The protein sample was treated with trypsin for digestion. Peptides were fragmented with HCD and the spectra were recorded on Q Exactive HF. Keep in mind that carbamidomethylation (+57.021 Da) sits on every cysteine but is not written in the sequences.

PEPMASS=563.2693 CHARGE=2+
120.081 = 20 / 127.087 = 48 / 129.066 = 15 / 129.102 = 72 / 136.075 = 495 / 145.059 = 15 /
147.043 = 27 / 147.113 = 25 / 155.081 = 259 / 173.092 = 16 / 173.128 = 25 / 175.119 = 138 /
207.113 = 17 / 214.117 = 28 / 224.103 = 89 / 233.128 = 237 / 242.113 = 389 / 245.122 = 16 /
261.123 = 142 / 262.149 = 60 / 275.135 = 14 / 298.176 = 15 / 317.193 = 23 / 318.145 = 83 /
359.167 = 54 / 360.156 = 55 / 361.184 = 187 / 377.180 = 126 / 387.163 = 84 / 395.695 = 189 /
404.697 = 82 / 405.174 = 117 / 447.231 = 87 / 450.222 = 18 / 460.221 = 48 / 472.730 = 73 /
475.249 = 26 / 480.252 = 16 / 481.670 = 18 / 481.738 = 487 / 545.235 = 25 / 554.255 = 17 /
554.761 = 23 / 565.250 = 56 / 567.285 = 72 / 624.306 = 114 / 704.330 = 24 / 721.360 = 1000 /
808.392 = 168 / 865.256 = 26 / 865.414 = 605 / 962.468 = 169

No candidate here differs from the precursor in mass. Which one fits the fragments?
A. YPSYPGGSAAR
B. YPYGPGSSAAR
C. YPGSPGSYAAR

Best fit: C

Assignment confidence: 99%
Fragment assignments: y1 = 175.119 | y3 = 317.193 | y4 = 480.252 | y5 = 567.285 | y6 = 624.306 | y7 = 721.360 | y7^2 = 361.184 | y8 = 808.392 | y8^2 = 404.697 | y9 = 865.414 | y10 = 962.468 | y10^2 = 481.738 | b2 = 261.123 | b3 = 318.145 | b4 = 405.174 | y7-NH3 = 704.330 | y8-H2O^2 = 395.695 | y10-H2O^2 = 472.730 | b4-H2O = 387.163 | a2 = 233.128 | a4 = 377.180 | precursor-NH3^2 = 554.761 | int. PG-CO = 127.087 | int. GS = 145.059 | int. PG = 155.081 | int. PGS-H2O = 224.103 | int. PGS = 242.113 | imm(Y) = 136.075